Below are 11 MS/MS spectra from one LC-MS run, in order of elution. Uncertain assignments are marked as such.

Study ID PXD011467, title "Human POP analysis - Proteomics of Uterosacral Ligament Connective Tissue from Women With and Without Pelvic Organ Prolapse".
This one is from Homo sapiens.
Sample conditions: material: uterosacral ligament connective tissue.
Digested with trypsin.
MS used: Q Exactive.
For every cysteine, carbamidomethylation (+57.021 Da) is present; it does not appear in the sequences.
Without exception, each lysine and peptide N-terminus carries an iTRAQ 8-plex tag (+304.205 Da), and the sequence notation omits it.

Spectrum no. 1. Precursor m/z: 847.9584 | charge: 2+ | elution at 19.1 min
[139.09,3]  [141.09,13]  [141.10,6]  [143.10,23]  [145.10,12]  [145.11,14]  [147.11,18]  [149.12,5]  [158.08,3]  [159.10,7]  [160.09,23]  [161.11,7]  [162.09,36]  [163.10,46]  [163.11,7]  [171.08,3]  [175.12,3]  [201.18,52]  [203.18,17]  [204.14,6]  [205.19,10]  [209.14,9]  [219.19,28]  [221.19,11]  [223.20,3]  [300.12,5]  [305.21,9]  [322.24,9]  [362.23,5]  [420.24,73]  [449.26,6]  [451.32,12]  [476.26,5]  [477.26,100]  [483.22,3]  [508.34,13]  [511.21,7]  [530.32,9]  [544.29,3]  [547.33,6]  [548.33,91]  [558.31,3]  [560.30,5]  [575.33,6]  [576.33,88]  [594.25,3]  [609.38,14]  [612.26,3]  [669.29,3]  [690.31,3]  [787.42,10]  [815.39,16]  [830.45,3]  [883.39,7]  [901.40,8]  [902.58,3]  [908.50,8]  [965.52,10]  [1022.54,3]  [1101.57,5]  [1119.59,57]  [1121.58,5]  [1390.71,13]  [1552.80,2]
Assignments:
- 171.08: GP(+15.99) internal
- 300.12: P(+15.99)GE internal
- 305.21: whole tag
- 420.24: b1
- 449.26: a2
- 451.32: y1
- 477.26: b2
- 508.34: y2
- 511.21: PGGP(+15.99)GE internal
- 548.33: a3
- 558.31: b3-H2O
- 560.30: y9^2+
- 576.33: b3
- 609.38: y3
- 787.42: b6
- 908.50: y6
- 965.52: y7
- 1022.54: y8
- 1101.57: y9-H2O
- 1119.59: y9
ID: DGVPGGP(+15.99)GETGK
Chance of being right: 0.70

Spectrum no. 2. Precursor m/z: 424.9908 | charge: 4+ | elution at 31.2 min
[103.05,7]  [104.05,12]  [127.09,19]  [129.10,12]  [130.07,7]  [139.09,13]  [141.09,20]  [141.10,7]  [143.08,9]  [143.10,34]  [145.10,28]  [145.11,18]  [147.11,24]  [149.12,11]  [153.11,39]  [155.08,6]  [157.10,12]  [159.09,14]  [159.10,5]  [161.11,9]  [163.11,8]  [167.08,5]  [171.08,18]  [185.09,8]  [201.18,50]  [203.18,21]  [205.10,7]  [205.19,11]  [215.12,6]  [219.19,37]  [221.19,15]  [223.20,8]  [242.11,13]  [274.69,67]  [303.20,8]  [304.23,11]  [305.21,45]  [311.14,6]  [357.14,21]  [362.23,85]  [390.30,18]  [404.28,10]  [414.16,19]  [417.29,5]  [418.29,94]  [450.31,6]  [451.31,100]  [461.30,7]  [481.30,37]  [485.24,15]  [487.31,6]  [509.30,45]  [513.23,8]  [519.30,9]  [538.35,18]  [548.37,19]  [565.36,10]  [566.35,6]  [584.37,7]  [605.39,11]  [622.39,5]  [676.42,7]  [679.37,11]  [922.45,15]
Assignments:
- 242.11: P(+15.99)GA internal
- 274.69: y2^2+
- 303.20: y3^2+
- 305.21: whole tag
- 357.14: P(+15.99)GAD internal
- 362.23: b1
- 414.16: P(+15.99)GADG internal
- 451.31: y1
- 481.30: a2
- 509.30: b2
- 513.23: P(+15.99)GADGV internal
- 548.37: y2
- 605.39: y3
- 676.42: y4
- 679.37: b4
- 922.45: b7
ID: GFP(+15.99)GADGVAGPK
Chance of being right: 0.70

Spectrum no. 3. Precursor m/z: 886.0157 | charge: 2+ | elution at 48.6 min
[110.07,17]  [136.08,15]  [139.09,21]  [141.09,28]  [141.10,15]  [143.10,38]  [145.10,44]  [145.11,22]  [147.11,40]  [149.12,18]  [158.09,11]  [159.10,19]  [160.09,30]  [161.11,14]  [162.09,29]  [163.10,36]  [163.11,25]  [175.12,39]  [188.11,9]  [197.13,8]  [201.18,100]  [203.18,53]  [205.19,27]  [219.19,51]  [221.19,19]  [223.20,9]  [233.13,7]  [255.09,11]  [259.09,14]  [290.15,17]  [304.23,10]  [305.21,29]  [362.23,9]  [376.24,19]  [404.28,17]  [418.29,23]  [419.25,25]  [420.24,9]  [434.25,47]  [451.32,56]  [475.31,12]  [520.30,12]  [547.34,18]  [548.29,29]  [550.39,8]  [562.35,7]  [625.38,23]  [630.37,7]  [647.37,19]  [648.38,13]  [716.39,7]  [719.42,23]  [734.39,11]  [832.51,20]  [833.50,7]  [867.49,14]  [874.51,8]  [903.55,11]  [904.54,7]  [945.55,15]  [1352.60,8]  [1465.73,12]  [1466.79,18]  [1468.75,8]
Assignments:
- 434.25: b1
- 451.32: y1
- 547.34: b2
- 630.37: b3-H2O
- 648.38: b3
- 719.42: b4
- 832.51: b5
- 867.49: y5
- 903.55: b6
ID: EITALAPSTMK isolated at M+1
Chance of being right: 0.85

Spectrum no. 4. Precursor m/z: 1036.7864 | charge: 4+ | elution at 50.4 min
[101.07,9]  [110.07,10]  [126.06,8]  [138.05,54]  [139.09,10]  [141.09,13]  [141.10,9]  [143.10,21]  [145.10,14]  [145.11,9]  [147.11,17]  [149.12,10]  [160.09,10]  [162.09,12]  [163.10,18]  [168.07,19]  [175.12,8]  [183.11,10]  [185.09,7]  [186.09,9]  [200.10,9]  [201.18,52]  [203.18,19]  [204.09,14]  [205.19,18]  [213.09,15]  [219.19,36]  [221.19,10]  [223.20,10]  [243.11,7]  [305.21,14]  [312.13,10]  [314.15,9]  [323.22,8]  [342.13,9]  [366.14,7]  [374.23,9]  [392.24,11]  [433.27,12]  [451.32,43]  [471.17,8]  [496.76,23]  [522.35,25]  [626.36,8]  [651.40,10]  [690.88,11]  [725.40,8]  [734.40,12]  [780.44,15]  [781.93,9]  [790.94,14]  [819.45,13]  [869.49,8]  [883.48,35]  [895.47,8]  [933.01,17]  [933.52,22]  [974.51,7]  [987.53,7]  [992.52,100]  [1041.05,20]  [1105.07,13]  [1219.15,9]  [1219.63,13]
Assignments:
- 101.07: immonium Q
- 185.09: PD-CO internal
- 200.10: AQ internal
- 213.09: PD internal
- 243.11: QN internal
- 314.15: NAQ internal
- 342.13: PDE internal
- 433.27: b1
- 451.32: y1
- 471.17: PDEE internal
- 496.76: y6^2+
- 522.35: y2
- 626.36: b5^2+
- 651.40: y3
- 690.88: b6^2+
- 725.40: b7-H2O^2+
- 734.40: b7^2+
- 780.44: y4
- 781.93: b8-H2O^2+
- 790.94: b8^2+
- 819.45: b9^2+
- 883.48: b10^2+
- 895.47: y5
- 933.01: b11^2+
- 933.52: b11^2+ isotope
- 974.51: y6-H2O
- 992.52: y6
- 1041.05: b13^2+
- 1105.07: b14^2+
- 1219.15: b16^2+
ID: QKQEEESLGQVTDQVEVNAQNSVPDEEAK isolated at M+3
Chance of being right: 0.70
Runners-up: QKQEEESLGQVTDQVEVNAQN(+0.98)SVPDEEAK isolated at M+2 (0.10); QKQEEESLGQVTDQVEVN(+0.98)AQNSVPDEEAK isolated at M+2 (0.10)
Deamidation and a 13C precursor both add about 1 Da.

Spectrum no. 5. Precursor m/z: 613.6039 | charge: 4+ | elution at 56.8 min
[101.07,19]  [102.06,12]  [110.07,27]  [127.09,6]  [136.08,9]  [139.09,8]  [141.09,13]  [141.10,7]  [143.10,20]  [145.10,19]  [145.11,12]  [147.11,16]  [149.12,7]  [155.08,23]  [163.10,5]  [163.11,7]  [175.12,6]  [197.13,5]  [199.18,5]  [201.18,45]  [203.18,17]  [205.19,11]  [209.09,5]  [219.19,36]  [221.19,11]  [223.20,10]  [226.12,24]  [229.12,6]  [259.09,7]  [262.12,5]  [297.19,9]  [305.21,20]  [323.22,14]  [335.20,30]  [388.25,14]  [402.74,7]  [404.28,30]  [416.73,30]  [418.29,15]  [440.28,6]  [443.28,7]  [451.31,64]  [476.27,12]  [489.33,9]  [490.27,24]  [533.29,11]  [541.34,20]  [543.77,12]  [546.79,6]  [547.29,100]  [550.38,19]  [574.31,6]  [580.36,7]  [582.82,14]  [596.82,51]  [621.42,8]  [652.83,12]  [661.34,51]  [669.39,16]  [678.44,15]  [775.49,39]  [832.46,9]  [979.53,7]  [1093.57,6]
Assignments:
- 101.07: immonium Q
- 102.06: immonium E
- 110.07: immonium H
- 127.09: PG-CO internal
- 136.08: immonium Y
- 155.08: PG internal
- 226.12: QP internal
- 229.12: VE internal
- 262.12: FN internal
- 305.21: whole tag
- 335.20: b3^2+
- 388.25: y5^2+
- 404.28: b1
- 416.73: b4^2+
- 451.31: y1
- 490.27: b5^2+
- 541.34: b2
- 547.29: b6^2+
- 550.38: y2
- 596.82: b7^2+
- 621.42: y3
- 652.83: b8-NH3^2+
- 661.34: b8^2+
- 669.39: b3
- 678.44: y4
- 775.49: y5
- 832.46: b4
- 979.53: b5
- 1093.57: b6
ID: VHQYFNVELIQPGAVK isolated at M+1
Chance of being right: 0.98

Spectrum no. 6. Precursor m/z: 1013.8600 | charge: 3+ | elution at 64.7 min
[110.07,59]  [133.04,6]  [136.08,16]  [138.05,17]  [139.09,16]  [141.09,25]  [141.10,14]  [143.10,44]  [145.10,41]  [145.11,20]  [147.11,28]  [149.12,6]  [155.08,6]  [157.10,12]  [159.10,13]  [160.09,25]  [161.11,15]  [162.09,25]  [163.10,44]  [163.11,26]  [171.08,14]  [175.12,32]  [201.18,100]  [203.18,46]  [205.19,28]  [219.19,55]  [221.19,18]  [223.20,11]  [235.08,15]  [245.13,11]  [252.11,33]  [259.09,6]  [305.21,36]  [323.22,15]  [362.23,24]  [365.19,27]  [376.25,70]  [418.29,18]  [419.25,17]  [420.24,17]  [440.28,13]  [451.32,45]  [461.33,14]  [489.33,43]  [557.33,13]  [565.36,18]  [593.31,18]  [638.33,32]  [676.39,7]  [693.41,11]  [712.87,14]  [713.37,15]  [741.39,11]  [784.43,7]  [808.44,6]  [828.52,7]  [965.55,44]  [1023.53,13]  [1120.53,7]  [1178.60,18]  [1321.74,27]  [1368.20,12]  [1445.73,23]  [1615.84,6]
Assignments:
- 175.12: y1
- 362.23: b1
- 419.25: y3
- 638.33: y11^2+
- 712.87: b12^2+
- 713.37: b12^2+ isotope
- 741.39: b13^2+
- 784.43: b5-NH3
- 1178.60: y10
- 1445.73: y13
- 1615.84: y15
ID: GP(+15.99)P(+15.99)GRP(+15.99)GLPGADGLP(+15.99)GPP(+15.99)GTMLMLPFR
Chance of being right: 0.20
Runners-up: GP(+15.99)P(+15.99)GRP(+15.99)GLPGADGLP(+15.99)GPPGTMLM(+15.99)LPFR (0.05)
The fragments leave the site open.

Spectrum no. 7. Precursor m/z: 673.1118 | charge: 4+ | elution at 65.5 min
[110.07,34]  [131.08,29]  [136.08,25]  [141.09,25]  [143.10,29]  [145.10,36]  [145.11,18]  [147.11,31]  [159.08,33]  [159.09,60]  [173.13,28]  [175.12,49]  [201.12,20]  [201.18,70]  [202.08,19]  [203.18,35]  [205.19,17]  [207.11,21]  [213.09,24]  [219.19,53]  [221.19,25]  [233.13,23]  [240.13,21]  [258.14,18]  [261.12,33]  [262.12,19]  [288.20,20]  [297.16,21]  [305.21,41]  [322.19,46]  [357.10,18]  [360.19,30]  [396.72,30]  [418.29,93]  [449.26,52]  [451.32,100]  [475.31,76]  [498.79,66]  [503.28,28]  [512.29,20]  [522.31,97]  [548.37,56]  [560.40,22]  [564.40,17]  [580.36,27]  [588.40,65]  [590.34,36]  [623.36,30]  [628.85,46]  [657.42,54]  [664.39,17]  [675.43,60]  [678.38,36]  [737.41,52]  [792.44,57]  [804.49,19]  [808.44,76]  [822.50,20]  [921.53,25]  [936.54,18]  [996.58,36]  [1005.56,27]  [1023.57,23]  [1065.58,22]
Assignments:
- 110.07: immonium H
- 175.12: y1
- 240.13: GLS-H2O internal
- 258.14: GLS internal
- 288.20: y2
- 418.29: b1
- 475.31: b2
- 522.31: y4
- 560.40: a3
- 588.40: b3
- 623.36: y5
- 657.42: b4-H2O
- 675.43: b4
- 737.41: y6
- 804.49: b5-H2O
- 808.44: y7
- 822.50: b5
- 921.53: y8
- 936.54: b6
- 1005.56: b7-H2O
- 1023.57: b7
- 1065.58: y10
ID: LGLSFNSISAVDN(+0.98)GSLANTPHLR isolated at M+1
Chance of being right: 0.80
Runners-up: LGLSFNSISAVDNGSLANTPHLR isolated at M+2 (0.05)
Deamidation and a 13C precursor both add about 1 Da.

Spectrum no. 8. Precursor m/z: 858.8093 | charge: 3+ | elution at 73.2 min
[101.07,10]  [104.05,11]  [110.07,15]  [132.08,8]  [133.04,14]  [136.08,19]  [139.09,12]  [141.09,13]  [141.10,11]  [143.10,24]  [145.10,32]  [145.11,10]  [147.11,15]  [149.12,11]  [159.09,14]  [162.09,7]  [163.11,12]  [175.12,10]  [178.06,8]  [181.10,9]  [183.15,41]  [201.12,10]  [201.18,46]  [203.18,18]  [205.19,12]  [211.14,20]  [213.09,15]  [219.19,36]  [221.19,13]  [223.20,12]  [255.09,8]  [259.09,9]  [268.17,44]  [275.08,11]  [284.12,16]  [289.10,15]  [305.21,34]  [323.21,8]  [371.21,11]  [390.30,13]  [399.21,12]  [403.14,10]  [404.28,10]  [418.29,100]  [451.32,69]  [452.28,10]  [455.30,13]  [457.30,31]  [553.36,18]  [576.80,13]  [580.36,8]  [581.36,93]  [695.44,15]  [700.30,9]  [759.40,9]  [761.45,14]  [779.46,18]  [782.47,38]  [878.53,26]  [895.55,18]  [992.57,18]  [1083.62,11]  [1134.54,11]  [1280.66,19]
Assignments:
- 101.07: immonium Q
- 104.05: immonium M
- 133.04: immonium C(cam)
- 136.08: immonium Y
- 183.15: PL-CO internal
- 201.12: TV internal
- 211.14: PL internal
- 268.17: PLG internal
- 275.08: NC internal
- 289.10: CQ internal
- 305.21: whole tag
- 390.30: a1
- 399.21: PLGM internal
- 403.14: NCQ internal
- 418.29: b1
- 451.32: y1
- 553.36: a2
- 581.36: b2
- 695.44: y3
- 761.45: b4-H2O
- 779.46: b4
- 782.47: y4
- 878.53: b5
- 895.55: y5
- 992.57: b6
- 1083.62: y7
- 1280.66: b8
ID: IYPTVNCQPLGMISLMK isolated at M+1
Chance of being right: 0.99

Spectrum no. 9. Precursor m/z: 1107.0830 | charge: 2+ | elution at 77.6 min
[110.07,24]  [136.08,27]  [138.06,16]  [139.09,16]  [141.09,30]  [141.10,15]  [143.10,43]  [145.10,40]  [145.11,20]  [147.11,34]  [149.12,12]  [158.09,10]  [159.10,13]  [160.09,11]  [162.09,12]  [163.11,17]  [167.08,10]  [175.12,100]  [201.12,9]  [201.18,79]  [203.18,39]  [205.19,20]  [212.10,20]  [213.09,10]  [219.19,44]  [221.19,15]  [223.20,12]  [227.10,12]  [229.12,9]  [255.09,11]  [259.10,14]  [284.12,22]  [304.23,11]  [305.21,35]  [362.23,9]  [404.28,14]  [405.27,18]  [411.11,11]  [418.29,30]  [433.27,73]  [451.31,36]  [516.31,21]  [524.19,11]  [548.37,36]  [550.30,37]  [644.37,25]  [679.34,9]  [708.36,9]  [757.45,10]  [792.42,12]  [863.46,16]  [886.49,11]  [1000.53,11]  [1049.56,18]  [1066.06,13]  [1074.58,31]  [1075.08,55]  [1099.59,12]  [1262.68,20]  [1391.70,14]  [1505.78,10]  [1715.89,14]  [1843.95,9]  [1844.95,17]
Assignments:
- 158.09: y1-NH3
- 175.12: y1
- 405.27: a1
- 433.27: b1
- 516.31: b2-CH4SO
- 550.30: y4
- 644.37: b3-CH4SO
- 679.34: y5
- 708.36: b3
- 757.45: b4-CH4SO
- 792.42: y6
- 863.46: y7
- 1000.53: b6-CH4SO
- 1049.56: y9
- 1074.58: parent-CH4SO^2+
- 1075.08: parent-CH4SO^2+ isotope
- 1262.68: y11
- 1391.70: y12
- 1715.89: y15-CH4SO
ID: QM(+15.99)QLENVSVALEFLDR isolated at M+1
Chance of being right: 0.99

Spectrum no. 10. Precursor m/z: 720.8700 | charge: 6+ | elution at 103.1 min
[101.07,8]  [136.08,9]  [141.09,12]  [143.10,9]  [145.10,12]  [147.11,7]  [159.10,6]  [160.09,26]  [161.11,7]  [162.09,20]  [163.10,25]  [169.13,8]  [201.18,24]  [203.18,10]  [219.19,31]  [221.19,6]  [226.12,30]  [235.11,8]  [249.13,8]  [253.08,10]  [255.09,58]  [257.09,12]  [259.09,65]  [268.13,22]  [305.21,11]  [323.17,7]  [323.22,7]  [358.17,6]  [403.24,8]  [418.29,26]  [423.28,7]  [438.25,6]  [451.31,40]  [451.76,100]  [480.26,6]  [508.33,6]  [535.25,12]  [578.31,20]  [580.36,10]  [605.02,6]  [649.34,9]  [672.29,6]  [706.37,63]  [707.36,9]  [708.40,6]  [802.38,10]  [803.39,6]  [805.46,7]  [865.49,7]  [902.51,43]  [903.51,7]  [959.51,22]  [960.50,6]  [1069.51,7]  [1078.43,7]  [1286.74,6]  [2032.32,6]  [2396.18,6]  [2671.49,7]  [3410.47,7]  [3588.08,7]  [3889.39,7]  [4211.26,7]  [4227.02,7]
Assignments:
- 101.07: immonium Q
- 226.12: AGP internal
- 268.13: GPP(+15.99) internal
- 323.17: PQP internal
- 403.24: y4^2+
- 451.31: y1
- 451.76: y5^2+
- 535.25: P(+15.99)GPP(+15.99)GP internal
- 578.31: b3
- 580.36: y2
- 649.34: b4
- 706.37: b5
- 805.46: y4
- 902.51: y5
- 959.51: b8
ID: TGDAGPVGPP(+15.99)GP(+15.99)P(+15.99)GPP(+15.99)GPPGPPSAGFDFSFLPQPPQEK
Chance of being right: 0.05
Runners-up: TGDAGPVGPP(+15.99)GP(+15.99)P(+15.99)GPPGPP(+15.99)GPPSAGFDFSFLPQPPQEK (0.05); TGDAGPVGP(+15.99)P(+15.99)GPP(+15.99)GPP(+15.99)GPPGPPSAGFDFSFLPQPPQEK (0.05); TGDAGPVGP(+15.99)P(+15.99)GPP(+15.99)GPPGPP(+15.99)GPPSAGFDFSFLPQPPQEK (0.05)
The fragments leave the site open.

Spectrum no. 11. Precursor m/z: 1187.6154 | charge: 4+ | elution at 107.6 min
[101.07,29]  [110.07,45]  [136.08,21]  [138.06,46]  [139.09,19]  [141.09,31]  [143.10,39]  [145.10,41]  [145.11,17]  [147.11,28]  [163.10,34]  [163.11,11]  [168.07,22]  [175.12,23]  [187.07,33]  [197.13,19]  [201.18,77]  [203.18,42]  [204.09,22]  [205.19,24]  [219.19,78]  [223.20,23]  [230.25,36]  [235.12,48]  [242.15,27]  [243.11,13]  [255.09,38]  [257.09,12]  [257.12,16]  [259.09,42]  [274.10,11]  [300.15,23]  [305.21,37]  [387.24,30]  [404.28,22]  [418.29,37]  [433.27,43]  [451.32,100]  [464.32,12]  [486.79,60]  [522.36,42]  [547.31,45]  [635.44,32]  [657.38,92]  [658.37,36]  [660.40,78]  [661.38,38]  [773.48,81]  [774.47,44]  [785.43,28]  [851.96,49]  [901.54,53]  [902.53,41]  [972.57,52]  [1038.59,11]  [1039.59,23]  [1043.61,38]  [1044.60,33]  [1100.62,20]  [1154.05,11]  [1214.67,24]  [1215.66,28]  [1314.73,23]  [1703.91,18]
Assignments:
- 101.07: immonium Q
- 110.07: immonium H
- 243.11: AGN internal
- 274.10: SGE internal
- 300.15: GEL internal
- 433.27: b1
- 451.32: y1
- 522.36: y2
- 547.31: b2
- 635.44: y3
- 660.40: b3
- 661.38: y9^2+
- 773.48: b4
- 851.96: y12^2+
- 901.54: b5
- 972.57: b6
- 1043.61: b7
- 1100.62: b8
- 1154.05: y18^2+
- 1214.67: b9
ID: QNLLQAAGNVGQASGELLQQIGESDTDPHFQDALMQLAK isolated at M+3
Chance of being right: 0.80